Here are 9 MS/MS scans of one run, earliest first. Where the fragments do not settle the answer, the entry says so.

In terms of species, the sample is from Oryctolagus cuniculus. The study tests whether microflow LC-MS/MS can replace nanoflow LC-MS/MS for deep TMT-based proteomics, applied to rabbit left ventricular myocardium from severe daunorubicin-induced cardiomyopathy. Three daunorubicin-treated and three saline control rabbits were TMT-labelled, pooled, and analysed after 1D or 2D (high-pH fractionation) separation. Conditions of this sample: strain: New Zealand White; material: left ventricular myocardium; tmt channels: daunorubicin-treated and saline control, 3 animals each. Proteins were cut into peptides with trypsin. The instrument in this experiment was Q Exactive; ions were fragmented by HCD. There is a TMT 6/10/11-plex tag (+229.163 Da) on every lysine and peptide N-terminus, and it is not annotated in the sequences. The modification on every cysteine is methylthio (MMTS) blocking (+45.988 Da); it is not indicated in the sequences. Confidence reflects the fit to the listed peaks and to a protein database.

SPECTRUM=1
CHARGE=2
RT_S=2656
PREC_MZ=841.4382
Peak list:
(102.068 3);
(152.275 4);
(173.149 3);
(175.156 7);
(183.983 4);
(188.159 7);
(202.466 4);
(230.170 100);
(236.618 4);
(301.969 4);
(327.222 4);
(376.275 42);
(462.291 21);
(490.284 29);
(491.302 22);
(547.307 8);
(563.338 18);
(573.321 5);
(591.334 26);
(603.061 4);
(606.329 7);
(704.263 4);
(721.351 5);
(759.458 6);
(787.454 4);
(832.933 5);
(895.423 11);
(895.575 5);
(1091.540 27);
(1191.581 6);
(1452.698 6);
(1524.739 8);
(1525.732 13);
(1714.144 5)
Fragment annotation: whole tag at 230.170, y1+ at 376.275, b2+ at 490.284, y8+ at 1091.540, b3+ at 591.334, y2+ at 491.302, a2+ at 462.291, a3+ at 563.338, y6+ at 895.423, y3+ at 606.329, a5+ at 759.458, b9+ at 1191.581, b3-H2O+ at 573.321, y4+ at 721.351, b5+ at 787.454, b1+ at 327.222
Matches:
1) PYTPVSSDDDK (prob. 0.99)

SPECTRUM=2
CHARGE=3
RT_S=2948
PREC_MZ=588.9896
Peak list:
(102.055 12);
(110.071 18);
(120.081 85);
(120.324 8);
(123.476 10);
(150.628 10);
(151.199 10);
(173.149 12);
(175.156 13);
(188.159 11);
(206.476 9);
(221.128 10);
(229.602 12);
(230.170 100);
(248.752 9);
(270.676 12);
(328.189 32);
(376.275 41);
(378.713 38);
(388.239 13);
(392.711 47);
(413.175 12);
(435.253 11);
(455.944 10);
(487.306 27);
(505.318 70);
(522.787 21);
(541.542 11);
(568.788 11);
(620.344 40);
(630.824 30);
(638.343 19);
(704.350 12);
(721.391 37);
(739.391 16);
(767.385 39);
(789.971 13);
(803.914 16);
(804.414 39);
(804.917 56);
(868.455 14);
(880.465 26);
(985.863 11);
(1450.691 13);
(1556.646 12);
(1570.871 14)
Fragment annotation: whole tag at 230.170, F immonium at 120.081, y2+ at 505.318, b5++ at 392.711, y1+ at 376.275, y3+ at 620.344, b5-NH3+ at 767.385, y4+ at 721.391, b4++ at 328.189, b9++ at 630.824, y2-H2O+ at 487.306, b6-NH3+ at 880.465, b7++ at 522.787, b4-NH3+ at 638.343, y5+ at 868.455, E immonium at 102.055, b3++ at 270.676
Matches:
1) PGRDELFTDEK (prob. 0.99)

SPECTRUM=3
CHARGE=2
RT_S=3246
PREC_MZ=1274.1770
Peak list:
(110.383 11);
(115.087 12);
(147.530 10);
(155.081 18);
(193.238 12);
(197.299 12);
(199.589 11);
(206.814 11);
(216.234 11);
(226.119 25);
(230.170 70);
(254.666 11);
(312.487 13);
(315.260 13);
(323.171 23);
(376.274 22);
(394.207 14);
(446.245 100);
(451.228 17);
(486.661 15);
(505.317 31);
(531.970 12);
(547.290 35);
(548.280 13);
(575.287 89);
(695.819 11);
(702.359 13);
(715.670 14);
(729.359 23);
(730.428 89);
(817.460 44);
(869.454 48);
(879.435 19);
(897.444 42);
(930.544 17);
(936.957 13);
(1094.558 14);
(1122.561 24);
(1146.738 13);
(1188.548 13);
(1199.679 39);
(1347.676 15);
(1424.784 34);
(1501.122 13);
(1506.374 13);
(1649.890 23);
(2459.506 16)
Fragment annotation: b2+ at 446.245, y4+ at 730.428, b3+ at 575.287, whole tag at 230.170, a7+ at 869.454, y5+ at 817.460, b7+ at 897.444, y9+ at 1199.679, a3+ at 547.290, y12+ at 1424.784, y2+ at 505.317, int(PQ) at 226.119, b10+ at 1122.561, int(PGPA) at 323.171, y15+ at 1649.890, b5+ at 729.359, y1+ at 376.274, b7-H2O+ at 879.435, int(PG) at 155.081, int(PGAPGA) at 451.228, y6+ at 930.544, b13+ at 1347.676, int(PAPGA) at 394.207, a10+ at 1094.558
Matches:
1) TDEPGPAPGAPGAPATLSPQEK isolated at M+1 (prob. 0.99)

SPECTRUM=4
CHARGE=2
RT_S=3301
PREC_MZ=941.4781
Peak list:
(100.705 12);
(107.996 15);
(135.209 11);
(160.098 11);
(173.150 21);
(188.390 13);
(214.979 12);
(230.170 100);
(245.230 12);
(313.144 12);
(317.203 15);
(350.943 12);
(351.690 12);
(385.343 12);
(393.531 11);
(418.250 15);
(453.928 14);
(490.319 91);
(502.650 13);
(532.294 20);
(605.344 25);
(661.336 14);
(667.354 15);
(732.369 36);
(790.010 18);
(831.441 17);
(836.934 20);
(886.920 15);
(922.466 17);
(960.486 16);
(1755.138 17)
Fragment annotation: whole tag at 230.170, y2+ at 490.319, b5+ at 732.369, y3+ at 605.344, b3+ at 532.294, y5+ at 922.466, b6+ at 831.441, b7+ at 960.486, b2+ at 418.250, b1+ at 317.203, b4+ at 661.336
Matches:
1) STNEAVEWMN(+0.98)NK (prob. 0.90)

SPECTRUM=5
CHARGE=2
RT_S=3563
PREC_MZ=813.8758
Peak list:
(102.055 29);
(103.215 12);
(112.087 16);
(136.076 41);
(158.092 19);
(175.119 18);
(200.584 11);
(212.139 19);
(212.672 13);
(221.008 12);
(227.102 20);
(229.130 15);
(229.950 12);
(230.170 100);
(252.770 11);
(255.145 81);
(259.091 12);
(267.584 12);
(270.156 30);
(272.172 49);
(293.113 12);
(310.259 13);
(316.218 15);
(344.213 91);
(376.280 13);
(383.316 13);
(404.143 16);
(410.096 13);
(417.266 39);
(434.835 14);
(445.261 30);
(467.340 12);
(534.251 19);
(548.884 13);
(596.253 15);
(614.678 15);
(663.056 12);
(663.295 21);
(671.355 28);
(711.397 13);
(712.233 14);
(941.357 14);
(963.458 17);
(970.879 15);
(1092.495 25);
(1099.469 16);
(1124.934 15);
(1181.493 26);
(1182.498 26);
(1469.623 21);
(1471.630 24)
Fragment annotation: whole tag at 230.170, b1+ at 344.213, y2-NH3+ at 255.145, y2+ at 272.172, Y immonium at 136.076, a2+ at 417.266, b2+ at 445.261, E immonium at 102.055, b4+ at 671.355, y9+ M+1 at 1182.498, y9+ at 1181.493, b7+ at 1092.495, y5+ at 663.295, int(PE) at 227.102, y4+ at 534.251, y1-NH3+ at 158.092, y1+ at 175.119, b6+ at 963.458, y3-NH3+ at 404.143, R-NH3 immonium at 112.087, a1+ at 316.218, int(EE) at 259.091, int(EY) at 293.113
Matches:
1) NTPEYEELCPR isolated at M+1 (prob. 0.90)

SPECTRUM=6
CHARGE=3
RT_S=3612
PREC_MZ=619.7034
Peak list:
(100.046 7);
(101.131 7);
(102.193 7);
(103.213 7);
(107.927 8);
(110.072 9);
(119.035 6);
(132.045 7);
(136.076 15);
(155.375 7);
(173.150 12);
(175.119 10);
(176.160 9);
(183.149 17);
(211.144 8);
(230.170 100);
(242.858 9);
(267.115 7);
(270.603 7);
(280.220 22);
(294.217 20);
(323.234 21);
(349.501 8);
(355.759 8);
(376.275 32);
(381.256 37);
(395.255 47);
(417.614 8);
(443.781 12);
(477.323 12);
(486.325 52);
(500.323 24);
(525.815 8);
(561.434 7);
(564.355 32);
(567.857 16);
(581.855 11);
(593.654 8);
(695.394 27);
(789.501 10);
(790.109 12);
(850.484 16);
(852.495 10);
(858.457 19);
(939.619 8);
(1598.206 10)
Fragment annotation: whole tag at 230.170, b2++ at 395.255, y3+ at 564.355, y1+ at 376.275, y4+ at 695.394, b4++ at 500.323, b1++ at 294.217, y5+ at 858.457, Y immonium at 136.076, y2+ at 477.323, b3++ at 443.781, b5++ at 581.855, b2+ at 789.501
Matches:
1) KW(+15.99)PLYMSTK (prob. 0.90)

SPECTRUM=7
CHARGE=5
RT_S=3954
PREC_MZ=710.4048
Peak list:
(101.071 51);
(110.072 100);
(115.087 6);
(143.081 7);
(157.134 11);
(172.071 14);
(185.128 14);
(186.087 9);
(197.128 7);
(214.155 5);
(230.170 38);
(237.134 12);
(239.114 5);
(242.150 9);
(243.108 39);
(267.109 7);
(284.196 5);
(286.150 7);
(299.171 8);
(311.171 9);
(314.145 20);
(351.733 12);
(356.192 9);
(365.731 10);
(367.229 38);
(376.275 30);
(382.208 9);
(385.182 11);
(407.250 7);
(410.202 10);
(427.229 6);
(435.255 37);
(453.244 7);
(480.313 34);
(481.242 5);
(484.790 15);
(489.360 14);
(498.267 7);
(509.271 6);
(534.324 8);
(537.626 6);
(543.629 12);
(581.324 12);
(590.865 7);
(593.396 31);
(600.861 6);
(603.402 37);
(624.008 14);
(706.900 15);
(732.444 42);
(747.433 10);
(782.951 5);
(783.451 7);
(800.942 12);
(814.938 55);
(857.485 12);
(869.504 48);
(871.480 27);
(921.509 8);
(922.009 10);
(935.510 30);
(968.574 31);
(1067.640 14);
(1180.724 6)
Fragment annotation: H immonium at 110.072, b12++ at 814.938, Q immonium at 101.071, y5+ at 869.504, y4+ at 732.444, int(AGN) at 243.108, b1+ at 367.229, whole tag at 230.170, y3+ at 603.402, y5++ at 435.255, b2+ at 480.313, b3+ at 593.396, y6+ at 968.574, b14++ at 935.510, y1+ at 376.275, b13++ at 871.480, int(AAGN) at 314.145, y6++ at 484.790, b10++ at 706.900, y2+ at 489.360, b14+++ at 624.008, y7+ at 1067.640, int(GN) at 172.071, int(LA) at 185.128, int(VH) at 237.134, b13+++ at 581.324, b12+++ at 543.629, int(LA-CO) at 157.134, y12++ at 747.433, b4++ at 365.731, int(LQ) at 242.150, int(GNAL) at 356.192, int(NA) at 186.087, int(NAL) at 299.171, y7++ at 534.324, b5-H2O++ at 407.250, int(HE) at 267.109, y13++ M+1 at 783.451, y8++ at 590.865, int(AA) at 143.081, b8++ at 600.861, int(AA-CO) at 115.087, y8+ at 1180.724, int(HT) at 239.114, int(ALV) at 284.196, int(LQ-CO) at 214.155, y13++ at 782.951
Matches:
1) HLLHTVNRPDSELQLAAGNALVVHENLK isolated at M+1 (prob. 0.98)

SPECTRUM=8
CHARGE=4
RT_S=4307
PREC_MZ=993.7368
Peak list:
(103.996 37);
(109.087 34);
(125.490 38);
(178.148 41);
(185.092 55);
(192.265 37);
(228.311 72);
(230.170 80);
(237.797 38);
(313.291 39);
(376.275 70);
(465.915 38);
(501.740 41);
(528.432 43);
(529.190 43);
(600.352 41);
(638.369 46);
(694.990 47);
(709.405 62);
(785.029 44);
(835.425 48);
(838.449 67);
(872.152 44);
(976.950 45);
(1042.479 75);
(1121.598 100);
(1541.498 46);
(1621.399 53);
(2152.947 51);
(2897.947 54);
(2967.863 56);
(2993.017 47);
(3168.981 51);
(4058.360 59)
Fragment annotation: y8+ at 1121.598, whole tag at 230.170, y1+ at 376.275, y5+ at 838.449, y4+ at 709.405, y3+ at 638.369, b16++ at 976.950, b20+++ at 785.029, b3+ at 600.352
Matches:
1) LEQLSAESHRPPGDCGEVN(+0.98)GVNGGVAPSVEAFDK isolated at M+1 (prob. 0.30)
2) LEQLSAESHRPPGDCGEVNGVN(+0.98)GGVAPSVEAFDK isolated at M+1 (prob. 0.25)
3) something unlisted (prob. 0.45)

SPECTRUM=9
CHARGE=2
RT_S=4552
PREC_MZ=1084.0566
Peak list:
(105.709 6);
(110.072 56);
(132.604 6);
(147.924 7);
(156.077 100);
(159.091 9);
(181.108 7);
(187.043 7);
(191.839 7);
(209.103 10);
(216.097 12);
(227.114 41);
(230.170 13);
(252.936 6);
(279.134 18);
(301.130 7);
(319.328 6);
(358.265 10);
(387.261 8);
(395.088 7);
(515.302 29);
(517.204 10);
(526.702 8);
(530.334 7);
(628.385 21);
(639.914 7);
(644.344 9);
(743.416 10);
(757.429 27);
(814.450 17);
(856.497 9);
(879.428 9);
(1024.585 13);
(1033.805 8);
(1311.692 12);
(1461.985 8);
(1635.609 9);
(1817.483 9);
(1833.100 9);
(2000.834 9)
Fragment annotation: y1+ at 156.077, H immonium at 110.072, y2+ at 227.114, b3+ at 515.302, b5+ at 757.429, b4+ at 628.385, b6+ at 814.450, b8+ at 1024.585, whole tag at 230.170, b11+ at 1311.692, int(TN) at 216.097, a2+ at 358.265, int(TNWD) at 517.204, y2-H2O+ at 209.103, W immonium at 159.091, int(NW) at 301.130
Matches:
1) GVEIEGPLSAETNWDIAH (prob. 0.85)
2) something unlisted (prob. 0.15)